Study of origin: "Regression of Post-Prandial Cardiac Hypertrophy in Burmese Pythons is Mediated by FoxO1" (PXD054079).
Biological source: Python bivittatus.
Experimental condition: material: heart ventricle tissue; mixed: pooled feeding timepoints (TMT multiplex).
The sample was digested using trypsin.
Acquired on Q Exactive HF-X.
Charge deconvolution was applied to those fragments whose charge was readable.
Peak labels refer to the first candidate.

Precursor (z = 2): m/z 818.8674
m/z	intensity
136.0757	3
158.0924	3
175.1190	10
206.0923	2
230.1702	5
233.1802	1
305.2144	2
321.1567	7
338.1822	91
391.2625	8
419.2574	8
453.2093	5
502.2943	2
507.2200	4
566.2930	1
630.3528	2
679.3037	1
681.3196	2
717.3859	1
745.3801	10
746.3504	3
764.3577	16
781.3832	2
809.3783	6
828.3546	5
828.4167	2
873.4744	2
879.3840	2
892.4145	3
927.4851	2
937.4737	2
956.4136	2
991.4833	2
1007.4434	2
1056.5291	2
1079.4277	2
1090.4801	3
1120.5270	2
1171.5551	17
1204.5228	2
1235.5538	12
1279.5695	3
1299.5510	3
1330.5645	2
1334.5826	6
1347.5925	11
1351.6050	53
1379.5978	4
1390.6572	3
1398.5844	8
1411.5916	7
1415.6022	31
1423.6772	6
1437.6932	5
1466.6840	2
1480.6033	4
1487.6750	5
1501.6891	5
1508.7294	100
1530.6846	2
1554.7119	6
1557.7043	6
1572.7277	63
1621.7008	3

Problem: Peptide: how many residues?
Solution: Number of residues: 10.

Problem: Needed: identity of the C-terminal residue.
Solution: R (arginine).

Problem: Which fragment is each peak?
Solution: y1 +R 175.1190 | y2 +Y 338.1822 | y3 +D 453.2093 | y5 +VE 681.3196 | y6 +M[Oxidation] 828.3546 | b1 +[TMTpro]-N 419.2574 | b2 +M[Oxidation] 566.2930 | b4 +QD 809.3783 | b5 +M[Oxidation] 956.4136 | b8 +VED 1299.5510 | y1-NH3 158.0924 | y2-NH3 321.1567 | y6-CH4SO 764.3577 | y7-CH4SO 879.3840 | y8-CH4SO 1007.4434 | b2-CH4SO 502.2943 | b3-CH4SO 630.3528 | b4-CH4SO 745.3801 | b5-CH4SO 892.4145 | b6-CH4SO 991.4833 | b7-CH4SO 1120.5270 | b8-CH4SO 1235.5538 | a1 391.2625 | a4 781.3832 | immonium Y 136.0757 | whole tag 305.2144

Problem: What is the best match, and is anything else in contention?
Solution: [TMTpro]-NM[Oxidation]QDM[Oxidation]VEDYR
Reliability: high, 99%

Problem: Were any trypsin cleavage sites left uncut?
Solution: No site was missed.

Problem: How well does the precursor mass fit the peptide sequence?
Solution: The theoretical value, m/z 818.8670, yields a relative error of +0.5 ppm.

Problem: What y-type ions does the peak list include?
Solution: y1, y2, y3, y5 and y6.

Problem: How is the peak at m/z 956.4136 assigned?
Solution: The ion b5 gives the peak at m/z 956.4136; it corresponds to the first 5 residues (NMQDM), charge 1+.